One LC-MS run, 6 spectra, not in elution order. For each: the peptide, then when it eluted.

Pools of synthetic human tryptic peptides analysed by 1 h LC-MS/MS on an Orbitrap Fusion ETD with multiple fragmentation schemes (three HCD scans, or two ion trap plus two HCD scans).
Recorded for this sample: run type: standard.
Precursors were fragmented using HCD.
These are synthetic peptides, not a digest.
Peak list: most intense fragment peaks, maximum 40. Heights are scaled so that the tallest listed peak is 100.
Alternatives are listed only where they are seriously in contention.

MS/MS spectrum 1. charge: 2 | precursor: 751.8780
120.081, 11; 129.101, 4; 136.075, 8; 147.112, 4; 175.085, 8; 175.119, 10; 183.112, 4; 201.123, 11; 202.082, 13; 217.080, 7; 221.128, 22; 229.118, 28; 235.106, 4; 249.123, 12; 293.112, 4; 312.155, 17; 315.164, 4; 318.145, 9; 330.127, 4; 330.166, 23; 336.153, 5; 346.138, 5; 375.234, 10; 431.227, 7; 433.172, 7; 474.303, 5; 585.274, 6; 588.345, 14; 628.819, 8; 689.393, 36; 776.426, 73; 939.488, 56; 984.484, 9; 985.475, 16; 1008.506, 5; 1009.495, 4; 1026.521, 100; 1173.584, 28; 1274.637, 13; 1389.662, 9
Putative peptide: LDTFSYSTNVTVR 99%
Annotation: 175.12: y1 | 375.23: y3 | 474.30: y4 | 588.35: y5 | 689.39: y6 | 776.43: y7 | 939.49: y8 | 1026.52: y9 | 1173.58: y10 | 1274.64: y11 | 1389.66: y12 | 229.12: b2 | 330.17: b3 | 1008.51: y9-H2O | 1009.50: y9-NH3 | 628.82: y11-H2O 2+ | 312.16: b3-H2O | 201.12: a2 | 217.08: internal DT | 221.13: internal TF-CO | 235.11: internal FS | 249.12: internal TF | 315.16: internal TNV | 318.15: internal TFS-H2O | 336.15: internal TFS | 120.08: imm F | 136.08: imm Y
Retention time: 35.0 min

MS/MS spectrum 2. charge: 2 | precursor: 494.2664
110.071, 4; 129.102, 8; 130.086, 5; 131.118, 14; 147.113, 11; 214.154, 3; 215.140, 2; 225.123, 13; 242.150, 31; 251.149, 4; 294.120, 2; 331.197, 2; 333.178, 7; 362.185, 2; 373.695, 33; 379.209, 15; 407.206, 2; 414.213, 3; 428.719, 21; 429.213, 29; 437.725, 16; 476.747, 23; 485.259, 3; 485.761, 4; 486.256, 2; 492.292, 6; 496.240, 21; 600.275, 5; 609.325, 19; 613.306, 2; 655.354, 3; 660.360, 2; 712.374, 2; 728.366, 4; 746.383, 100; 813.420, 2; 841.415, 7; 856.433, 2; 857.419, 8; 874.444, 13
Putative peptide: IQHLYGEK 99%
Annotation: 147.11: y1 | 333.18: y3 | 496.24: y4 | 609.33: y5 | 746.38: y6 | 373.70: y6 2+ | 874.44: y7 | 437.73: y7 2+ | 242.15: b2 | 379.21: b3 | 492.29: b4 | 655.35: b5 | 712.37: b6 | 841.42: b7 | 129.10: y1-H2O | 130.09: y1-NH3 | 728.37: y6-H2O | 856.43: y7-H2O | 857.42: y7-NH3 | 428.72: y7-H2O 2+ | 429.21: y7-NH3 2+ | 225.12: b2-NH3 | 362.19: b3-NH3 | 214.15: a2 | 813.42: a7 | 485.26: precursor-H2O 2+ | 251.15: internal HL | 414.21: internal HLY | 110.07: imm H
Retention time: 17.3 min

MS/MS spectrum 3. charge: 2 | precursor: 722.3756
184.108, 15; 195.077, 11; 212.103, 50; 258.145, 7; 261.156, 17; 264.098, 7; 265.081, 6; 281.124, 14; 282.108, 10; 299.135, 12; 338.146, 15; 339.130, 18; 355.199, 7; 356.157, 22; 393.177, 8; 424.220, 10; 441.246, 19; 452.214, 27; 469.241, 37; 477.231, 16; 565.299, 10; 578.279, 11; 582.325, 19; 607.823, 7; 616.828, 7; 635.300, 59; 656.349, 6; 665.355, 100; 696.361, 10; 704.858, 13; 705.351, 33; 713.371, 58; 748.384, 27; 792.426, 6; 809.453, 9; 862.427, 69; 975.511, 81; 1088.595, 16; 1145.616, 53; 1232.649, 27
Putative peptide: NPSGIINLGTSENK 99%
Annotation: 261.16: y2 | 477.23: y4 | 578.28: y5 | 635.30: y6 | 748.38: y7 | 862.43: y8 | 975.51: y9 | 1088.60: y10 | 1145.62: y11 | 1232.65: y12 | 616.83: y12 2+ | 665.36: y13 2+ | 212.10: b2 | 299.14: b3 | 356.16: b4 | 469.24: b5 | 582.33: b6 | 809.45: b8 | 607.82: y12-H2O 2+ | 656.35: y13-H2O 2+ | 195.08: b2-NH3 | 281.12: b3-H2O | 282.11: b3-NH3 | 338.15: b4-H2O | 339.13: b4-NH3 | 452.21: b5-NH3 | 565.30: b6-NH3 | 792.43: b8-NH3 | 184.11: a2 | 441.25: a5 | 713.37: precursor-H2O 2+ | 258.15: internal SGI | 355.20: internal PSGI
Retention time: 33.4 min

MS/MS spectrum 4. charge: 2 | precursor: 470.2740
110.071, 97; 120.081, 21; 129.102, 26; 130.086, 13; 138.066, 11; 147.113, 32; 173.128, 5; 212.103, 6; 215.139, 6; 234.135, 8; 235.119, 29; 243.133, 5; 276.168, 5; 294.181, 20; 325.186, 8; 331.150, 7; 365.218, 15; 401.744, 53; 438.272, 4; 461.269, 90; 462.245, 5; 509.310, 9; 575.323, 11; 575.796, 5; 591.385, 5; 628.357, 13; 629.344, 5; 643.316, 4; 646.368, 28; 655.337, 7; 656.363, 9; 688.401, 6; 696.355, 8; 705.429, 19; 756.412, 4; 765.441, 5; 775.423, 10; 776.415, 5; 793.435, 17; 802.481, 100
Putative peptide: HPNIIAFK 99%
Annotation: 147.11: y1 | 294.18: y2 | 365.22: y3 | 591.39: y5 | 705.43: y6 | 802.48: y7 | 401.74: y7 2+ | 235.12: b2 | 462.25: b4 | 646.37: b6 | 793.44: b7 | 129.10: y1-H2O | 130.09: y1-NH3 | 276.17: y2-H2O | 688.40: y6-NH3 | 331.15: b3-H2O | 628.36: b6-H2O | 629.34: b6-NH3 | 775.42: b7-H2O | 776.42: b7-NH3 | 765.44: a7 | 461.27: precursor-H2O 2+ | 212.10: internal PN | 325.19: internal PNI | 438.27: internal PNII | 509.31: internal PNIIA | 110.07: imm H | 120.08: imm F
Retention time: 29.5 min

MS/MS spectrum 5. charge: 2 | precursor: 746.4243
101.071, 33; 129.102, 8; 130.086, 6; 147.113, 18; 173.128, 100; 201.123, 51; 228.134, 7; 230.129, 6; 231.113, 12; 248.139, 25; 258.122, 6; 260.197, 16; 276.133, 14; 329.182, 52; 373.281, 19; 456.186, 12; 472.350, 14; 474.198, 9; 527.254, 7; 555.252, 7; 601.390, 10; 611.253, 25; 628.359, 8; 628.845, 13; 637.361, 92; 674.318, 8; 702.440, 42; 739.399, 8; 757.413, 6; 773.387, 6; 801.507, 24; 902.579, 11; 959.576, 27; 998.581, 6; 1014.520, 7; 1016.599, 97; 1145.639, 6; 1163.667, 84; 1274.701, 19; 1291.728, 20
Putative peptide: TVQFGGTVTEVLLK 99%
Annotation: 147.11: y1 | 260.20: y2 | 373.28: y3 | 472.35: y4 | 601.39: y5 | 702.44: y6 | 801.51: y7 | 959.58: y9 | 1016.60: y10 | 1163.67: y11 | 1291.73: y12 | 201.12: b2 | 329.18: b3 | 129.10: y1-H2O | 130.09: y1-NH3 | 998.58: y10-H2O | 1274.70: y12-NH3 | 637.36: y12-H2O 2+ | 674.32: b7-NH3 | 773.39: b8-NH3 | 173.13: a2 | 228.13: internal VQ | 248.14: internal QF-CO | 276.13: internal QF | 101.07: imm Q
Retention time: 47.2 min

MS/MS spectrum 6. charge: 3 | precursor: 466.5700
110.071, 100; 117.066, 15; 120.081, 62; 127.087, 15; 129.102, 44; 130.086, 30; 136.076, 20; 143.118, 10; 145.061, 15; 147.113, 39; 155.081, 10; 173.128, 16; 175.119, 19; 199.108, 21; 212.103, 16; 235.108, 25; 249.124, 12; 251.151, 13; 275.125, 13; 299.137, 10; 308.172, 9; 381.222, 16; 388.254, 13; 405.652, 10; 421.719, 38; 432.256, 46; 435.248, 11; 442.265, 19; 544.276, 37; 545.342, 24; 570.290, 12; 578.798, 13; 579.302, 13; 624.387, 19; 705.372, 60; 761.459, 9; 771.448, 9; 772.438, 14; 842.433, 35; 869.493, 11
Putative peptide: SGPNSLHC(+57.02)LGSLR 99%
Annotation: 175.12: y1 | 432.26: y4 | 545.34: y5 | 705.37: y6 | 842.43: y7 | 421.72: y7 2+ | 578.80: y10 2+ | 145.06: b2 | 570.29: y10-NH3 2+ | 117.07: a2 | 127.09: internal GP-CO | 155.08: internal GP | 212.10: internal PN | 251.15: internal LH | 299.14: internal PNS | 110.07: imm H | 579.30: y10 2+ 13C
Retention time: 28.7 min